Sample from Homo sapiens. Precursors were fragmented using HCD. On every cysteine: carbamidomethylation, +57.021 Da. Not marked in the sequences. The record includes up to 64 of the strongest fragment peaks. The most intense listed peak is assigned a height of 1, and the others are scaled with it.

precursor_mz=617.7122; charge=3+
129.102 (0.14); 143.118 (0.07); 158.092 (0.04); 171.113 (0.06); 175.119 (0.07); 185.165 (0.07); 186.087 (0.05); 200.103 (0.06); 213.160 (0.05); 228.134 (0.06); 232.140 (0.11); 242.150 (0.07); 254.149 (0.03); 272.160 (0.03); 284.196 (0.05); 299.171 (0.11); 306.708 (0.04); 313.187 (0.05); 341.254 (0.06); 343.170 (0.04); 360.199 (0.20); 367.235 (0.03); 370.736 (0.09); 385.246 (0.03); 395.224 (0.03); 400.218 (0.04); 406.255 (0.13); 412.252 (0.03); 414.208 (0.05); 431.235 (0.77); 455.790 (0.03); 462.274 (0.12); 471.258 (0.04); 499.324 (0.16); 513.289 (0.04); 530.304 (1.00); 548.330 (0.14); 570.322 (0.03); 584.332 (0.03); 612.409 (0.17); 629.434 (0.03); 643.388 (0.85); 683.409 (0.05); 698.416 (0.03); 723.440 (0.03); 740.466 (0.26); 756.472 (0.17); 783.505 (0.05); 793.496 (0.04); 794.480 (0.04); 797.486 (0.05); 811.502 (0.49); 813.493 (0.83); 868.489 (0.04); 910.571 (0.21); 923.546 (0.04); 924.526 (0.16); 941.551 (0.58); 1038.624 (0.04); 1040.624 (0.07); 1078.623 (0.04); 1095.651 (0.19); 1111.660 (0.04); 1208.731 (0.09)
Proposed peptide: KVLSALQAVQGLLVAQGR (confident, 99%)
Modified residues: none | Chemical formula: C82H147N25O23 | Precursor mass error: +2.5 ppm | Protein match: Angiotensinogen (AGT, P01019) | Protein's organism: Homo sapiens | Measured neutral mass: 1850.115 Da | Residues the ladder does not order: K1-L3, S4-A5
Peak annotations: 175.119: y1, 232.140: y2, 360.199: y3, 431.235: y4, 530.304: y5, 643.388: y6, 756.472: y7, 813.493: y8, 941.551: y9, 1040.624: y10, 1111.660: y11, 341.254: b3, 499.324: b5, 612.409: b6, 306.708: b6 2+, 740.466: b7, 370.736: b7 2+, 811.502: b8, 406.255: b8 2+, 910.571: b9, 455.790: b9 2+, 1038.624: b10, 1095.651: b11, 548.330: b11 2+, 1208.731: b12, 158.092: y1-NH3, 343.170: y3-NH3, 414.208: y4-NH3, 924.526: y9-NH3, 723.440: b7-NH3, 793.496: b8-H2O, 794.480: b8-NH3, 1078.623: b11-NH3, 783.505: a8, 143.118: internal-AV-CO, 171.113: internal-AV, 185.165: internal-VL-CO, 186.087: internal-QG, 200.103: internal-QA, 213.160: internal-VL, 228.134: internal-VQ, 242.150: internal-LQ, 254.149: internal-LSA-H2O, 272.160: internal-LSA, 284.196: internal-GLL, 299.171: internal-QAV, 313.187: internal-ALQ, 385.246: internal-LSAL, 400.218: internal-SALQ, 412.252: internal-LQAV